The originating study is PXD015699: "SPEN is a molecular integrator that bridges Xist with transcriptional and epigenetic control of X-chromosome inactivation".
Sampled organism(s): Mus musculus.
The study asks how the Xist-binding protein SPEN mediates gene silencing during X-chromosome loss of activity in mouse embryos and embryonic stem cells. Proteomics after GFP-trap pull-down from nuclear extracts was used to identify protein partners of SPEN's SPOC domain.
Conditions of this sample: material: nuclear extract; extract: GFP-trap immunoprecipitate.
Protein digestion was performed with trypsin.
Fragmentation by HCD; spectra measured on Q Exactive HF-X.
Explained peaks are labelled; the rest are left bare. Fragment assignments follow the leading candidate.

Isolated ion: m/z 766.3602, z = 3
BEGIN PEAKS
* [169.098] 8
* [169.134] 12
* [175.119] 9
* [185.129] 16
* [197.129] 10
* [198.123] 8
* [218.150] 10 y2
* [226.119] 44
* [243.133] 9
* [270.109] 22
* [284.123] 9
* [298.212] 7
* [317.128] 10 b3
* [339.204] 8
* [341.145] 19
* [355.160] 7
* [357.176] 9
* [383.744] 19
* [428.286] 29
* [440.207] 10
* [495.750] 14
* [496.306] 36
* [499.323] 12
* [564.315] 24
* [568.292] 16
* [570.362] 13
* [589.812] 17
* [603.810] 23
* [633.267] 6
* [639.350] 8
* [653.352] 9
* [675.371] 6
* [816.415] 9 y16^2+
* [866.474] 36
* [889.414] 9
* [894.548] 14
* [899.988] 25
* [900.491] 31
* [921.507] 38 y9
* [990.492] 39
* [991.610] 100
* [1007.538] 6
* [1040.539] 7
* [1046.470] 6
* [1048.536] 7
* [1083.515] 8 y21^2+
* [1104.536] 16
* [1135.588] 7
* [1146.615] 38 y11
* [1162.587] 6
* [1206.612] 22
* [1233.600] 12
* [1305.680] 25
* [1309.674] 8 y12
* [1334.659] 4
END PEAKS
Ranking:
1) MGQSDFGAGHYPQPSATFSLAK: 90%
Chemical formula: C102H149N27O32S
Calculated monoisotopic mass: 2296.0583 Da
Share of listed intensity explained: 13%
Bonds covered: 7 of 21
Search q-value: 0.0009
Source protein: Histone acetyltransferase KAT6B (Kat6b, Q8BRB7)
Residues: 1597-1618
Taxon: Mus musculus
Precursor neutral mass: 2296.059 Da
Order taken from the database: G2-Q3, S4-F6, G7-H10, P12-Q13, P14-L20, A21-K22
Looks chimeric with: APADLGKGGVPGDAVPGAPVAAPLAK, 3+, precursor 766.09. Ions: b2 169.098, b4 355.160, y4 428.286, y5 499.323, y6 570.362, b10 866.474, b14 1206.612, b15 1305.680